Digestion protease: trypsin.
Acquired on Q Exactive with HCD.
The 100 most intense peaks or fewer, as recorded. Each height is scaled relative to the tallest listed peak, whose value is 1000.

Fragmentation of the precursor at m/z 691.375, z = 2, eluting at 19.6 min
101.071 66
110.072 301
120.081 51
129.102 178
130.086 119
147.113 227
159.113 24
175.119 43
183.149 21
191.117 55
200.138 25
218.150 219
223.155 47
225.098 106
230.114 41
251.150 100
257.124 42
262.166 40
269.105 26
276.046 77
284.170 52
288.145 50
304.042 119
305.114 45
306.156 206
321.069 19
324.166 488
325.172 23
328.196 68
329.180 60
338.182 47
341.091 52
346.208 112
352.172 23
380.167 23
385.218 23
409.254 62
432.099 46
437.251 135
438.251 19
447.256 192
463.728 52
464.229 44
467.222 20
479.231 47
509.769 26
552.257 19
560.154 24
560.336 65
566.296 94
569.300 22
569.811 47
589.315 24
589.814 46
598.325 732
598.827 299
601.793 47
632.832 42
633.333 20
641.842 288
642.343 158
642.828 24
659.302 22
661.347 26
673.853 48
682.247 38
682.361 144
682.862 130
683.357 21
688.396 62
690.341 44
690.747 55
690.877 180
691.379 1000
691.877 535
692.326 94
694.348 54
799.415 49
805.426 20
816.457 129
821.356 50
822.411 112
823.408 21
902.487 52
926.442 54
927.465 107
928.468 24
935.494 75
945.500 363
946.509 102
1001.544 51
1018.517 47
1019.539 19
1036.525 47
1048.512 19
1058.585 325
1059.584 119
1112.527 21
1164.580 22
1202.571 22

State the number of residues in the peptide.
Residues: 12.

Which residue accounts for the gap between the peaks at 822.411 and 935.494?
With a residue mass of 113.084, leucine or isoleucine (L/I) matches the gap of 113.083.

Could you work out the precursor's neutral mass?
In daltons, 1380.735, from (m/z − 1.00728) × 2.

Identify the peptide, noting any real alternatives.
VSHLEQQLTQAK (0.99)

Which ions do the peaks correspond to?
[(101.071, "imm Q"), (110.072, "imm H"), (129.102, "y1-H2O+"), (130.086, "y1-NH3+"), (147.113, "y1+"), (159.113, "a2+"), (200.138, "y2-H2O+"), (218.150, "y2+"), (223.155, "int HL-CO"), (225.098, "int SH"), (230.114, "int TQ"), (251.150, "int HL"), (257.124, "int QQ"), (306.156, "b3-H2O+"), (324.166, "b3+"), (325.172, "b3+ isotope"), (328.196, "y3-H2O+"), (329.180, "y3-NH3+"), (338.182, "int SHL"), (346.208, "y3+"), (409.254, "a4+"), (437.251, "b4+"), (438.251, "b4+ isotope"), (447.256, "y4+"), (467.222, "int SHLE"), (509.769, "b9-H2O++"), (560.336, "y5+"), (566.296, "b5+"), (589.315, "y10-H2O++"), (589.814, "y10-NH3++"), (598.325, "y10++"), (598.827, "y10++ isotope"), (632.832, "y11-H2O++"), (633.333, "y11-H2O++ isotope"), (641.842, "y11++"), (642.343, "y11++ isotope"), (682.361, "precursor-H2O++"), (682.862, "precursor-H2O++ isotope"), (683.357, "precursor-H2O++ 2nd isotope"), (688.396, "y6+"), (691.379, "precursor++"), (691.877, "precursor++ isotope"), (694.348, "b6+"), (816.457, "y7+"), (822.411, "b7+"), (823.408, "b7+ isotope"), (935.494, "b8+"), (945.500, "y8+"), (946.509, "y8+ isotope"), (1058.585, "y9+"), (1059.584, "y9+ isotope")]

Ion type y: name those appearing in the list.
y1, y2, y3, y4, y5, y6, y7, y8, y9, y10 and y11.

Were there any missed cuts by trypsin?
None present.